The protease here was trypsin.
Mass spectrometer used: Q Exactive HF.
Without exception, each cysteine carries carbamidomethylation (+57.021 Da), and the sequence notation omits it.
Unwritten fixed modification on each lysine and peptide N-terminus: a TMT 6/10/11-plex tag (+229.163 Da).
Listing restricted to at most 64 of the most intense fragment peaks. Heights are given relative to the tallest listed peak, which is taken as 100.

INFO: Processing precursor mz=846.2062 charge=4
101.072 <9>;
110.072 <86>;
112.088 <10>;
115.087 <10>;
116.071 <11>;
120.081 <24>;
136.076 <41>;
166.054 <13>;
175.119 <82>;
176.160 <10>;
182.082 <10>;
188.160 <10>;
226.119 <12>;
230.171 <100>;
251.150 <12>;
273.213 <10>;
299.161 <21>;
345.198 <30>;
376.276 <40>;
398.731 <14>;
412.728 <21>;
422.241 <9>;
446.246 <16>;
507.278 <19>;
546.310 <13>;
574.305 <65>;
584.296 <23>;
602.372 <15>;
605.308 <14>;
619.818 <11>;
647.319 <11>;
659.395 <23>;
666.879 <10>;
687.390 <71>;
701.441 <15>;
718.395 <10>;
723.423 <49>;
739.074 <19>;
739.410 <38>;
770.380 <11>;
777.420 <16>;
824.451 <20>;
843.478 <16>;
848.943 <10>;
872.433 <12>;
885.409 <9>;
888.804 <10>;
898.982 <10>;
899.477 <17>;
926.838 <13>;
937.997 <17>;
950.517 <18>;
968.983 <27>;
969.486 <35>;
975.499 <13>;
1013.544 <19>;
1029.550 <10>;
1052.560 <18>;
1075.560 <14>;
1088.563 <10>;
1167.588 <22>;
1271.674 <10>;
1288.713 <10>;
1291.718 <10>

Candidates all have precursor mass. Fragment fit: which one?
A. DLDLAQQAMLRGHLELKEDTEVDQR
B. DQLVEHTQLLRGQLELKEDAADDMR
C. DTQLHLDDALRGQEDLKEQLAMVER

DTQLHLDDALRGQEDLKEQLAMVER, option C.

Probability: 99%
Explained peaks:
101.072  Q immonium
110.072  H immonium
112.088  R-NH3 immonium
175.119  y1
230.171  tag ion
251.150  internal LH
345.198  b1
412.728  b5++
446.246  b2
546.310  a3
574.305  b3
584.296  b8++
605.308  y5
619.818  b9++
659.395  a4
666.879  y9++
687.390  b4
718.395  y6
723.423  y10++
739.074  y17+++
739.410  y17+++ 13C
777.420  y18+++
824.451  b5
888.804  b19+++
937.997  y14++
968.983  b15++
969.486  b15++ 13C
975.499  y8
1052.560  b7
1167.588  b8